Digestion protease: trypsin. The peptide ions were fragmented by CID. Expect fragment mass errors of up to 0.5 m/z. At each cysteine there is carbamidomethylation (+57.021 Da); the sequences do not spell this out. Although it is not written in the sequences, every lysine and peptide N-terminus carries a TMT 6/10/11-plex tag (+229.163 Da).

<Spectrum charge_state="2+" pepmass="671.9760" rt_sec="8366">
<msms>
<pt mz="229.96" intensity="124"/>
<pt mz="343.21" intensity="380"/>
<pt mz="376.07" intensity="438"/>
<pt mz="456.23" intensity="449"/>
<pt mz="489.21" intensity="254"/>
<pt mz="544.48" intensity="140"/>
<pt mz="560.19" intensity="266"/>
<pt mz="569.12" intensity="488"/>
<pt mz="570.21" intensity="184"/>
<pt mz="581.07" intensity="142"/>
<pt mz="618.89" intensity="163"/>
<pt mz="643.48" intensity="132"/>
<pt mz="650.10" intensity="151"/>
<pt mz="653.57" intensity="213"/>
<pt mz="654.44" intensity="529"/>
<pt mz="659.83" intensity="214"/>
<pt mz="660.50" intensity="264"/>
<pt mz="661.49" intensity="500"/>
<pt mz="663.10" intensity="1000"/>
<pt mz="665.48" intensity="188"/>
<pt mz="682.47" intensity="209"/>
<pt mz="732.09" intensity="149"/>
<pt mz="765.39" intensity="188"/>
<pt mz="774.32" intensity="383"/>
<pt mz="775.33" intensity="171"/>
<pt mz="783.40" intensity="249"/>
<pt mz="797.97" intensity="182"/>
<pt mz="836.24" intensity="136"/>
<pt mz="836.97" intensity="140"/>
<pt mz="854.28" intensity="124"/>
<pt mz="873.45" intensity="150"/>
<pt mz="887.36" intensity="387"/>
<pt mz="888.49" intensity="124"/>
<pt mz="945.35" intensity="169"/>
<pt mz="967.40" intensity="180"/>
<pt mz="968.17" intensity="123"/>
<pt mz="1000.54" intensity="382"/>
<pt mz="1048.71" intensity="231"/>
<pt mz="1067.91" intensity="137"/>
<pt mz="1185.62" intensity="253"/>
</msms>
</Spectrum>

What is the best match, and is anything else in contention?
LLILTAIK
Certainty: 99%
Could also be: none

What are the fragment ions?
343.21 [b(1)]; 376.07 [y(1)]; 456.23 [b(2)]; 489.21 [y(2)]; 560.19 [y(3)]; 569.12 [b(3)]; 570.21 [b(3) iso1]; 661.49 [y(4)]; 663.10 [prec-H2O^2+]; 682.47 [b(4)]; 765.39 [b(5)-H2O]; 774.32 [y(5)]; 775.33 [y(5) iso1]; 783.40 [b(5)]; 854.28 [b(6)]; 887.36 [y(6)]; 888.49 [y(6) iso1]; 967.40 [b(7)]; 1000.54 [y(7)]

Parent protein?
Clathrin heavy chain 2 (CLTCL1, P53675), residues 1027 to 1034; number of other genes with the same peptide: 1.

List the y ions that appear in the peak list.
y1, y2, y3, y4, y5, y6 and y7.

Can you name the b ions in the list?
b1, b2, b3, b4, b5, b6 and b7.

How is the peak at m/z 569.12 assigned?
The ion at m/z 569.12 is b(3), corresponding to the first 3 residues (LLI), charge 1+.